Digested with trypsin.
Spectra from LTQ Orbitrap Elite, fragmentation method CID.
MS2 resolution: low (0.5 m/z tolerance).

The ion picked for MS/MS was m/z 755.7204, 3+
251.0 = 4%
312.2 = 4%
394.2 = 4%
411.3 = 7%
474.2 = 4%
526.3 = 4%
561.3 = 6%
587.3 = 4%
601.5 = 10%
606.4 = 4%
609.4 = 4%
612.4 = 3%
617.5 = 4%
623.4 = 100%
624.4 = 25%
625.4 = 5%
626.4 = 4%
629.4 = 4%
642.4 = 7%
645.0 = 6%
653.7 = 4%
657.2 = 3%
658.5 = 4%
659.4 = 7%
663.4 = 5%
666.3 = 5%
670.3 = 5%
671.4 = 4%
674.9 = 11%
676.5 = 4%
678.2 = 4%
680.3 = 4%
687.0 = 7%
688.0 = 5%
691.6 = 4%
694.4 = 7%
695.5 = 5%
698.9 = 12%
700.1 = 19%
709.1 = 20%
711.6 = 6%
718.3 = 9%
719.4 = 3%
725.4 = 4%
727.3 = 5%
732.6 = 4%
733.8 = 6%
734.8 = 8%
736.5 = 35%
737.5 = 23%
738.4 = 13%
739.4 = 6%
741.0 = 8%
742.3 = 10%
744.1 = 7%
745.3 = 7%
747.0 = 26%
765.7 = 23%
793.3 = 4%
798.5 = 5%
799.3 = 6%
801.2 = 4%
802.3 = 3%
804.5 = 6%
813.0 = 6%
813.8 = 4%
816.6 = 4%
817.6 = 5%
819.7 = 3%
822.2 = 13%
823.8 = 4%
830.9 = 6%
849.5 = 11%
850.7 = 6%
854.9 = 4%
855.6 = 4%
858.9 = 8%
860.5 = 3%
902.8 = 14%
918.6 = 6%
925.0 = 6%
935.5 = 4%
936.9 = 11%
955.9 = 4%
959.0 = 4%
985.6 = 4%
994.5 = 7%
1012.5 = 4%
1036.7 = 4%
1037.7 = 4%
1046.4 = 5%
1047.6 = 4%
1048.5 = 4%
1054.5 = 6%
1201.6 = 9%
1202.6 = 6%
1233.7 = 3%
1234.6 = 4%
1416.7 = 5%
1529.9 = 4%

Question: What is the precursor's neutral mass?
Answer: 2264.139 Da = 3 × (m/z − 1.00728).

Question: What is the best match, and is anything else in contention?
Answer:
1. DYDYLDRLFSQIIPDVHR (0.99)

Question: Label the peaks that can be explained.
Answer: 312.2 y2+ | 411.3 y3+ | 526.3 y4+ | 601.5 b9++ | 623.4 y5+ | 624.4 y5+ isotope | 645.0 b10++ | 670.3 b5+ | 700.1 b11-H2O++ | 709.1 b11++ | 736.5 y6+ | 741.0 y12++ | 765.7 b12++ | 798.5 y13++ | 822.2 b13++ | 849.5 y7+ | 850.7 y7+ isotope | 936.9 y15++ | 1054.5 b8+ | 1201.6 b9+ | 1202.6 b9+ isotope | 1416.7 b11+ | 1529.9 b12+

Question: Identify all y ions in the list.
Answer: y2, y3, y4, y5, y6, y7, y12, y13 and y15.

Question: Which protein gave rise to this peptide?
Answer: Pyridine nucleotide-disulfide oxidoreductase (BAE30_14305, A0A1E7YSF5), residues 130 to 147.

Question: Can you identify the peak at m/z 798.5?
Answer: The signal at m/z 798.5 is annotated y13++: the last 13 residues (DRLFSQIIPDVHR), charge 2+.

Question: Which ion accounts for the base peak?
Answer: Assignment for m/z 623.4: y5+, i.e. the last 5 residues (PDVHR), charge 1+.